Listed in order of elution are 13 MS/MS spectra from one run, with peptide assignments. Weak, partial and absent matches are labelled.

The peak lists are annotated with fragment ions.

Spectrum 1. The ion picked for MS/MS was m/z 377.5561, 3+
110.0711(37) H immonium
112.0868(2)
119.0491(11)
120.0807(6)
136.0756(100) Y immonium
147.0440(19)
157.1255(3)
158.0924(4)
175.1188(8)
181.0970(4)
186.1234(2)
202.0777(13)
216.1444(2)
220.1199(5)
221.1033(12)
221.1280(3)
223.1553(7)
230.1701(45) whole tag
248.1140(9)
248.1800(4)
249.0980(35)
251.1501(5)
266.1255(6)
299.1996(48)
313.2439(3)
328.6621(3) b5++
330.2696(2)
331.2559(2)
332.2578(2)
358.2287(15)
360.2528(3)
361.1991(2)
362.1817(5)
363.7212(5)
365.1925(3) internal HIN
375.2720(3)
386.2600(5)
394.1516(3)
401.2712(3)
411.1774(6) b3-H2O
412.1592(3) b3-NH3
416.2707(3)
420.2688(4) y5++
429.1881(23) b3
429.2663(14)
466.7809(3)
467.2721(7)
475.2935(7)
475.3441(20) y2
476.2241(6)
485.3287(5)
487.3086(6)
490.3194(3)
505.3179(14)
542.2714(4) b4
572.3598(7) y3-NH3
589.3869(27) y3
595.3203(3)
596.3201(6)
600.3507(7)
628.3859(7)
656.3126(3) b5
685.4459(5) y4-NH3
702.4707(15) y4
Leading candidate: YQHINVK[TMT6plex]
How sure: 90%
Share of listed intensity explained: 46%
Precursor neutral mass: 1129.646 Da

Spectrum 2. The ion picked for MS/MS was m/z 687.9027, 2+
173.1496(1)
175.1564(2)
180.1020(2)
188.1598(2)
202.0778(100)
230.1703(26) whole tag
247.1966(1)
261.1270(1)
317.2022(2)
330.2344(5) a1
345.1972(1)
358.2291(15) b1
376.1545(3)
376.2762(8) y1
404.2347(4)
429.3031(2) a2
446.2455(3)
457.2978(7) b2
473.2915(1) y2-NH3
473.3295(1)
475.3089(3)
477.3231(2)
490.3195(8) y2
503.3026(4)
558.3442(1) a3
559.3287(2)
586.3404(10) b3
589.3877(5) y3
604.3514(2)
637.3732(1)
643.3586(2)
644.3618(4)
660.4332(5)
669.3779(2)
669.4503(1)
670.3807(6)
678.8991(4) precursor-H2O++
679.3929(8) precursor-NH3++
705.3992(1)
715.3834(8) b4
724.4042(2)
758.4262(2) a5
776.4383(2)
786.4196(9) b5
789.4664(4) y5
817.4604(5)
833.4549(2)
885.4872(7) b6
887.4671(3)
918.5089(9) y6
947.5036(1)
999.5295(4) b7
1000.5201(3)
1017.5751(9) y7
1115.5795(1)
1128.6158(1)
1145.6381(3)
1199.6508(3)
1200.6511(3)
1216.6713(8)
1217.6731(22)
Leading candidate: [TMT6plex]-QVEEAVNK[TMT6plex]
How sure: 99%
Share of listed intensity explained: 41%
Precursor neutral mass: 1373.791 Da
Cleavage: one end was not made by the enzyme

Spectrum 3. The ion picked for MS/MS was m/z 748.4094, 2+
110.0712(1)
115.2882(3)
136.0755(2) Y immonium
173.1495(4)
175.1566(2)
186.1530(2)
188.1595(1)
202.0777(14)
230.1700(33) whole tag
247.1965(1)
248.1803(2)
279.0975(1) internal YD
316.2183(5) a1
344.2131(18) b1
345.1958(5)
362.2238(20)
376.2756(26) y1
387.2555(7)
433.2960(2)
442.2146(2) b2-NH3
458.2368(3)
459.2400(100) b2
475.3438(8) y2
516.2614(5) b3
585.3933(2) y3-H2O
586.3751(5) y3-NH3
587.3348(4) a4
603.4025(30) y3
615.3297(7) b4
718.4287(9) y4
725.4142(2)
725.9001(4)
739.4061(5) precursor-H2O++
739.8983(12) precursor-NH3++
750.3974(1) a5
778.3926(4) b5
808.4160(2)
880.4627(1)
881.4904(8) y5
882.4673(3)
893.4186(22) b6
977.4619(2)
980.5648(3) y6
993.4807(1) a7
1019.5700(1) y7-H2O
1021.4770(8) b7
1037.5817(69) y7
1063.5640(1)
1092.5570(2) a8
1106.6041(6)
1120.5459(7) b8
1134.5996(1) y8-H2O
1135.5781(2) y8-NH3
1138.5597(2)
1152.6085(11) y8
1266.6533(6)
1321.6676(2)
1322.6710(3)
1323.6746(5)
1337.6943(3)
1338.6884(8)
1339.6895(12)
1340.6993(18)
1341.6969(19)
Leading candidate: [TMT6plex]-NN[Deamidated]GVYDQVK[TMT6plex]
How sure: 99%
Share of listed intensity explained: 71%
Precursor neutral mass: 1494.804 Da

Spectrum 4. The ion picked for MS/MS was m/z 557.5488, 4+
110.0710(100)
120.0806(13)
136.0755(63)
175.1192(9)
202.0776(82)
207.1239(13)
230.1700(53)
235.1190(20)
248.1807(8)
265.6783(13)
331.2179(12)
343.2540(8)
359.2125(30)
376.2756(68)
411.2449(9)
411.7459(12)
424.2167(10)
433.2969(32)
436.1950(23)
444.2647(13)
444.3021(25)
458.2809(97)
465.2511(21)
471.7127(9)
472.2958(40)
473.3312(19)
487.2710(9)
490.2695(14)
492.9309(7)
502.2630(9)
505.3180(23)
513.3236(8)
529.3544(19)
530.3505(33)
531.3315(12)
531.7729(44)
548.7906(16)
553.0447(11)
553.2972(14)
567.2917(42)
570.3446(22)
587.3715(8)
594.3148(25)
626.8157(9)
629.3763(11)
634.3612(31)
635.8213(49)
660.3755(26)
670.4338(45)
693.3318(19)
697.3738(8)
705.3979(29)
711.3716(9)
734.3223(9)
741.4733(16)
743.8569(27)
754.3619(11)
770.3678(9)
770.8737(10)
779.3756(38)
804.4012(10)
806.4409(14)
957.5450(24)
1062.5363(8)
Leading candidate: not identified
Precursor neutral mass: 2226.166 Da

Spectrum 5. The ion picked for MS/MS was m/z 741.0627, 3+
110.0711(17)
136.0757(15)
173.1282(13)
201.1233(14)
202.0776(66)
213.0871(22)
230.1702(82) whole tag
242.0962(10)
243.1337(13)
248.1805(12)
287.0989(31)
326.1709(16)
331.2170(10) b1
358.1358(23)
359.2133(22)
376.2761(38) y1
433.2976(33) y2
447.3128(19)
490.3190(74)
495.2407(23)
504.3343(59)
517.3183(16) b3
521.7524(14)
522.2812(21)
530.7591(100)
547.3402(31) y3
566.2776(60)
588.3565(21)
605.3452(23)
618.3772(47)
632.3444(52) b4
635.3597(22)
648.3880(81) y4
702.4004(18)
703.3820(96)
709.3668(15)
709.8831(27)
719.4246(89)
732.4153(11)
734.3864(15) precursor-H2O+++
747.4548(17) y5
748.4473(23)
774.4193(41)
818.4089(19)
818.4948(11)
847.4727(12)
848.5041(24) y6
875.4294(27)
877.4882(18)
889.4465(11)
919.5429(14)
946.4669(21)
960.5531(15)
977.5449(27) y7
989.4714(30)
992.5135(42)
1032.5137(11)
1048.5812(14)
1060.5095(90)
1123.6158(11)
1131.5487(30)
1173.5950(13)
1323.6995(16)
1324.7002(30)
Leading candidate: [TMT6plex]-TSVDDNGNPIETVTNGK[TMT6plex] selected as M+2
How sure: 80%
Competing matches: [TMT6plex]-TSVDDN[Deamidated]GNPIETVTNGK[TMT6plex] selected as M+1, 5%
The extra dalton could be deamidation or an isotope peak.
Precursor neutral mass: 2220.166 Da (M+2 peak)

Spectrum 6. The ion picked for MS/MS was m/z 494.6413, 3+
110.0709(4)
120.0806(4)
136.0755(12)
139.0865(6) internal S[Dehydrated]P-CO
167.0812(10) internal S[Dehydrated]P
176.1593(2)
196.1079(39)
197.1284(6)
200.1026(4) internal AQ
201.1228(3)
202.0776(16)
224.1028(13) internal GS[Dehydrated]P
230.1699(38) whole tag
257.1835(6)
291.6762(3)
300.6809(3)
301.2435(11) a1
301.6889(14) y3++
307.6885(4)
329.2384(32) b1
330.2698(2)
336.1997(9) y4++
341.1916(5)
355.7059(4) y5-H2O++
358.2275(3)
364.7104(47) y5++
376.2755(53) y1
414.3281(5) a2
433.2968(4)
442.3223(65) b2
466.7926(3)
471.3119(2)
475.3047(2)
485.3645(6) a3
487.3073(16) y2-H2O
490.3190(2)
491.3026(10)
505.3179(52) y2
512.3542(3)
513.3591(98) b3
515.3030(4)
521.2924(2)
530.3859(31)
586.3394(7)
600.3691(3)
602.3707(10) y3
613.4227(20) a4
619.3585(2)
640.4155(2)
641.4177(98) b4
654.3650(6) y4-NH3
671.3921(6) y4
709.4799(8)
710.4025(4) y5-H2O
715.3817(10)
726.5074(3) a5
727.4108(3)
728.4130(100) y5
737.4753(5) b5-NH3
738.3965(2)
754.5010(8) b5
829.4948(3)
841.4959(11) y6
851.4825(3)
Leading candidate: [TMT6plex]-VIAQIGS[Dehydrated]PEK[TMT6plex]
How sure: 90%
Share of listed intensity explained: 77%
Precursor neutral mass: 1480.902 Da

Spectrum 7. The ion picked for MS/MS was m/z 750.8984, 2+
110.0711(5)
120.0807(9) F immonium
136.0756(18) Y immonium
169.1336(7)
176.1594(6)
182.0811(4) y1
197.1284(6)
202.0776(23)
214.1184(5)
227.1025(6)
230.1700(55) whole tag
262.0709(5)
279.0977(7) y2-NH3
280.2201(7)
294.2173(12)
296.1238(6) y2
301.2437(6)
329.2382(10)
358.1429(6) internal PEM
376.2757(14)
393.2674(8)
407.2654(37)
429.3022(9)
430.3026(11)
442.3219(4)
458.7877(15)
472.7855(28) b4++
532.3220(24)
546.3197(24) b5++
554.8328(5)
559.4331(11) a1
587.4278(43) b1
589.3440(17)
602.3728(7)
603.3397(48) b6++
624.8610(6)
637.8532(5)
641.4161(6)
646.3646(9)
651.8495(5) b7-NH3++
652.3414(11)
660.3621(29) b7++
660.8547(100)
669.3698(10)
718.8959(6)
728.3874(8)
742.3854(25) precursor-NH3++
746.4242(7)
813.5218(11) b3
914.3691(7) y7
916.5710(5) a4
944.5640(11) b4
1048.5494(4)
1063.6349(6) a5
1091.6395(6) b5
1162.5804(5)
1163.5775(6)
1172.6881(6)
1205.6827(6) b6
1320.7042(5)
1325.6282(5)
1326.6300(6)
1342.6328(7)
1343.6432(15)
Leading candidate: [TMT6plex]-K[TMT6plex]PEMFNNY
How sure: 99%
Share of listed intensity explained: 44%
Precursor neutral mass: 1499.782 Da
Cleavage: one end was not made by the enzyme

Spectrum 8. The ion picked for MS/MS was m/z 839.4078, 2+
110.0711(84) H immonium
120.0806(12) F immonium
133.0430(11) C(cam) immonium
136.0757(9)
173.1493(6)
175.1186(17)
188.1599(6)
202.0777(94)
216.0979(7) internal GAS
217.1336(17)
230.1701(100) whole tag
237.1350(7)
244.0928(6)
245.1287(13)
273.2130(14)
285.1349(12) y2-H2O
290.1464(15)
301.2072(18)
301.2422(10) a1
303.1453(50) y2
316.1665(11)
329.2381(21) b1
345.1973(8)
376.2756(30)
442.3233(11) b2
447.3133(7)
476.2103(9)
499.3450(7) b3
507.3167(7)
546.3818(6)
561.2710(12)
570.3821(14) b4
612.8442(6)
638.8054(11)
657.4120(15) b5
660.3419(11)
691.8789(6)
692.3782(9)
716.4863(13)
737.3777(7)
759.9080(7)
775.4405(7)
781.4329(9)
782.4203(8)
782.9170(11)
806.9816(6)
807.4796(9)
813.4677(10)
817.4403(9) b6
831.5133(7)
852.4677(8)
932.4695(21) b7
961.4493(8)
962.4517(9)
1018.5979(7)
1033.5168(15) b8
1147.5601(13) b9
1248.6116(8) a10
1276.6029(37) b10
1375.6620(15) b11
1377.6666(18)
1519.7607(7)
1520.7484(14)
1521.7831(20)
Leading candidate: [TMT6plex]-VIGASC[Carbamidomethyl]DTNEVHF
How sure: 99%
Share of listed intensity explained: 47%
Precursor neutral mass: 1676.801 Da
Cleavage: one end was not made by the enzyme

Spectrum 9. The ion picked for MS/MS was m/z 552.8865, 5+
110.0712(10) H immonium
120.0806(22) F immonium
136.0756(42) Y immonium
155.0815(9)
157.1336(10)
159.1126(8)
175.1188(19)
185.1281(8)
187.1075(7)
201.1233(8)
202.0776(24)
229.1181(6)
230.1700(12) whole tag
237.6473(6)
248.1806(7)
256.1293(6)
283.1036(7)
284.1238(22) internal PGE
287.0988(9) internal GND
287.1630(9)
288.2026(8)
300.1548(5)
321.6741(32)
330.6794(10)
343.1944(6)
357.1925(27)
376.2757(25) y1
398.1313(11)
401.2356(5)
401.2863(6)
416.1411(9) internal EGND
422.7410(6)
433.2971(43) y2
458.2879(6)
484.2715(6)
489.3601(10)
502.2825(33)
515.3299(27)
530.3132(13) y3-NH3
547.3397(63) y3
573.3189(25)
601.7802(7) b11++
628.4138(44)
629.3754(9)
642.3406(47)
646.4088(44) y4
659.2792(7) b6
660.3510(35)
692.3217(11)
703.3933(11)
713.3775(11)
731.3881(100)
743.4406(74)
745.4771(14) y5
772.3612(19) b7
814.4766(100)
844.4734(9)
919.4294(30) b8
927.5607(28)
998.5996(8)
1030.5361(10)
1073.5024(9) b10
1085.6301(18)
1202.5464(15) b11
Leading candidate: YDSVHGIFPGEVSVEGNDLVVNGK[TMT6plex]
How sure: 90%
Share of listed intensity explained: 32%
Precursor neutral mass: 2759.396 Da

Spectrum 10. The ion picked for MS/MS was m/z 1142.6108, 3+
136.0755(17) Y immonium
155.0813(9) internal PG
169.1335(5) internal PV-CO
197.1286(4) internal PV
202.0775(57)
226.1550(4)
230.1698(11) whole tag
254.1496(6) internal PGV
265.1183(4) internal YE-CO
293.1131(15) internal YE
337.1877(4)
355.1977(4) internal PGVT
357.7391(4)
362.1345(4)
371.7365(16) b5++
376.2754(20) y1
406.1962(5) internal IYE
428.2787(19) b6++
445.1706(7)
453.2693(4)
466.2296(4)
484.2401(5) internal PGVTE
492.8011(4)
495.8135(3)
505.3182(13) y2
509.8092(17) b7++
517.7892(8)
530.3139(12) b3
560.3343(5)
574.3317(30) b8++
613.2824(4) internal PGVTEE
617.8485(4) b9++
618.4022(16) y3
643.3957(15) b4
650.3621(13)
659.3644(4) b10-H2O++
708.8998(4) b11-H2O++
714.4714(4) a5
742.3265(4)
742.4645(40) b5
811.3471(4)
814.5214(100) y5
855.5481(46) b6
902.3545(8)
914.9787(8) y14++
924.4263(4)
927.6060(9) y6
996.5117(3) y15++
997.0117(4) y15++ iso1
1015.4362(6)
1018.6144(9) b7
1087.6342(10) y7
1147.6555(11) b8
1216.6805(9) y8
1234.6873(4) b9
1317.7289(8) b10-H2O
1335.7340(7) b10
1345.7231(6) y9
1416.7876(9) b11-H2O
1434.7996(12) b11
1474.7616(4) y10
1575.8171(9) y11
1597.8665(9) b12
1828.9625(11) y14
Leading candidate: K[TMT6plex]GDIVIYESTVYPGVTEEEC[Carbamidomethyl]IPVLEK[TMT6plex]
How sure: 90%
Competing matches: [TMT6plex]-KGDIVIYESTVYPGVTEEEC[Carbamidomethyl]IPVLEK[TMT6plex], 5%
The fragments leave the site open.
Share of listed intensity explained: 80%
Precursor neutral mass: 3424.811 Da

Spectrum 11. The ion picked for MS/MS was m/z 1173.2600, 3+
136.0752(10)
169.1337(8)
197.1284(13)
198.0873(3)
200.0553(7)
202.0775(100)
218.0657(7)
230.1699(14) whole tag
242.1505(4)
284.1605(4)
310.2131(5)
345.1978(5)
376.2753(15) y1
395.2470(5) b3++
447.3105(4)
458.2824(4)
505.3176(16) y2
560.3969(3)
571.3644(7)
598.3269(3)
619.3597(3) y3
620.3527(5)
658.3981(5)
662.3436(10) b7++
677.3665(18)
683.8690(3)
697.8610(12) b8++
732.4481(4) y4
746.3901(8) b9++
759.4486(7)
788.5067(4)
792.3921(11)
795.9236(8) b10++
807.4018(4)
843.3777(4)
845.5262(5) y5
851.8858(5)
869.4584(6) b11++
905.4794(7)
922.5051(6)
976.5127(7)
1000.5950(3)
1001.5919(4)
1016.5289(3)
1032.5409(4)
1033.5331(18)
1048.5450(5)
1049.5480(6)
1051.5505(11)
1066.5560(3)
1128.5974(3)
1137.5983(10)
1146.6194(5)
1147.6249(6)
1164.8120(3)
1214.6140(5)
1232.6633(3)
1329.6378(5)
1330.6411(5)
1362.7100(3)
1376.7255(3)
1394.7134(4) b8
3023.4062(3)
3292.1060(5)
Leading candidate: [TMT6plex]-SK[TMT6plex]DFEEEAPVFFN[Deamidated]EN[Deamidated]SDNILLNEK[TMT6plex]
How sure: 30%
Competing matches: [TMT6plex]-SK[TMT6plex]DFEEEAPVFFN[Deamidated]ENSDN[Deamidated]ILLNEK[TMT6plex], 20%; [TMT6plex]-SK[TMT6plex]DFEEEAPVFFNEN[Deamidated]SDN[Deamidated]ILLNEK[TMT6plex], 20%; [TMT6plex]-SK[TMT6plex]DFEEEAPVFFN[Deamidated]ENSDNILLNEK[TMT6plex] selected as M+1, 5%
Precursor neutral mass: 3516.758 Da

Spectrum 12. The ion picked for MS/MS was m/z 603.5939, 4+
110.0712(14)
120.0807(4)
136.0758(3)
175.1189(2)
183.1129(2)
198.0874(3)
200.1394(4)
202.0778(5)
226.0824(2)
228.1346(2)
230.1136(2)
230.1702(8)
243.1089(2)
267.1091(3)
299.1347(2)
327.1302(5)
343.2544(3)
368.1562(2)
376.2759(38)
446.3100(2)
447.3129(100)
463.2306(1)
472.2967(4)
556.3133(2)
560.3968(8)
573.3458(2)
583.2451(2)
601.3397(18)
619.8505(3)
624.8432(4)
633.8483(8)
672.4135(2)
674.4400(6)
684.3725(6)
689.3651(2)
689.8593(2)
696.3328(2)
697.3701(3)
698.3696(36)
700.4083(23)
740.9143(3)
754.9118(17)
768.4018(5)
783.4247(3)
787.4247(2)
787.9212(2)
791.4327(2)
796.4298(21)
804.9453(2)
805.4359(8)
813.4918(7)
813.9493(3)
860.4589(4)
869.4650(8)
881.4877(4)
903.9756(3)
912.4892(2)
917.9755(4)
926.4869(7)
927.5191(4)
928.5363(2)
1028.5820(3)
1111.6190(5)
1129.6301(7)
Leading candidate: unassigned
Precursor neutral mass: 2410.346 Da

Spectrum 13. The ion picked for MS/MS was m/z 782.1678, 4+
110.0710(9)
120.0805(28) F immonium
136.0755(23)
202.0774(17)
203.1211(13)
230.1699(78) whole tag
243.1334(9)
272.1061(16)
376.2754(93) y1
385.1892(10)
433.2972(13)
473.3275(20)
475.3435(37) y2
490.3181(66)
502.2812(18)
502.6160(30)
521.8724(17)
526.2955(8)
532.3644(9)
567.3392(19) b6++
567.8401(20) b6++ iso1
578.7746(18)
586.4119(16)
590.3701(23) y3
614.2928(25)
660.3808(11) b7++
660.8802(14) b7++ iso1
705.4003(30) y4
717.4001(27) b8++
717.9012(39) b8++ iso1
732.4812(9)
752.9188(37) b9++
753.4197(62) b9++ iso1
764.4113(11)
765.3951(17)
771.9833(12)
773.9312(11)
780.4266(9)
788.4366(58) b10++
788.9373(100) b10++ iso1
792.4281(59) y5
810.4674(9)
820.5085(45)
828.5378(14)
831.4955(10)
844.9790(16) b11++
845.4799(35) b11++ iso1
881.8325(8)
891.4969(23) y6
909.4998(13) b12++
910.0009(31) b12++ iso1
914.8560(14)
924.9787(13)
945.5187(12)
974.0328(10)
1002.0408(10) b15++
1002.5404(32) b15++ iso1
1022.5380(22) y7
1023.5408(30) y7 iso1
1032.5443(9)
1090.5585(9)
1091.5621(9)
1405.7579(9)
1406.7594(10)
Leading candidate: [TMT6plex]-K[TMT6plex]DFGLNWNAALEAGGVMVSDDVK[TMT6plex] selected as M+2
How sure: 65%
Competing matches: [TMT6plex]-K[TMT6plex]DFGLNWN[Deamidated]AALEAGGVMVSDDVK[TMT6plex] selected as M+1, 20%
The extra dalton could be deamidation or an isotope peak.
Precursor neutral mass: 3124.642 Da (M+2 peak)

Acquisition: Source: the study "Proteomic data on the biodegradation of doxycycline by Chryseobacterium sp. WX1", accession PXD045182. The sample derives from Chryseobacterium sp. P567. Experimental condition: strain: WX1; material: cells; time: 24 h; medium: doxycycline degradation medium. Proteolysis: trypsin. The fragmentation method was HCD, and the measurements were made on Orbitrap Exploris 480.